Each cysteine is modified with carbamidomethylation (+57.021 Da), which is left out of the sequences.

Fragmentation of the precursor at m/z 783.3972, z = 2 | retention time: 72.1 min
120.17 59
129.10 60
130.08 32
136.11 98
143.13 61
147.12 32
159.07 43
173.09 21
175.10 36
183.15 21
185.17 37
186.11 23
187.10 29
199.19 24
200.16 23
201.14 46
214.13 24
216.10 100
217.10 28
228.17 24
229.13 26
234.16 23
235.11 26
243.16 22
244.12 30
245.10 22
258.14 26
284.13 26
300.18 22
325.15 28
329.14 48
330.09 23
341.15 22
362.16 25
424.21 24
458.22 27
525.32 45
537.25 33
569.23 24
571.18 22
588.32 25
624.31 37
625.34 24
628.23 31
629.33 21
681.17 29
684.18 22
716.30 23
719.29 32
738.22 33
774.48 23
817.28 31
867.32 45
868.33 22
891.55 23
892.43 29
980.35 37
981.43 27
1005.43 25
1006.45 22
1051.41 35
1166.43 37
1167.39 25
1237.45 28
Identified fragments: y(1) +K at 147.12 | y(2) +S at 234.16 | y(3) +Q at 362.16 | y(4) +Y at 525.32 | y(5) +V at 624.31 | y(6) +N at 738.22 | y(7) +E at 867.32 | y(8) +L at 980.35 | y(9) +A at 1051.41 | y(10) +D at 1166.43 | y(11) +A at 1237.45 | b(2) +TN at 216.10 | b(3) +L at 329.14 | y(1)-H2O at 129.10 | b(2)-NH3 at 199.19 | b(6)-NH3 at 569.23 | b(7)-H2O at 681.17 | parent-H2O²⁺ at 774.48 | imm Y at 136.11 | y(7) isotope at 868.33 | y(8) isotope at 981.43 | y(10) isotope at 1167.39
Matches:
#1 TNLADALENVYQSK - 99%
Modified residues: none | Theoretical neutral mass: 1564.7733 Da | Backbone bonds with an ion: 12 of 13 | Neutral mass: 1564.780 Da | Residues the ladder does not order: T1-N2

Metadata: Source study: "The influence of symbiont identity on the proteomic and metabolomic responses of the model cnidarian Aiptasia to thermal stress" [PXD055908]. The specimen is from Exaiptasia diaphana. The sample: material: host tissue fraction (symbionts removed). Digest: trypsin. Instrument: Orbitrap Fusion Lumos; fragmentation: HCD. MS2 resolution: low (0.5 m/z tolerance).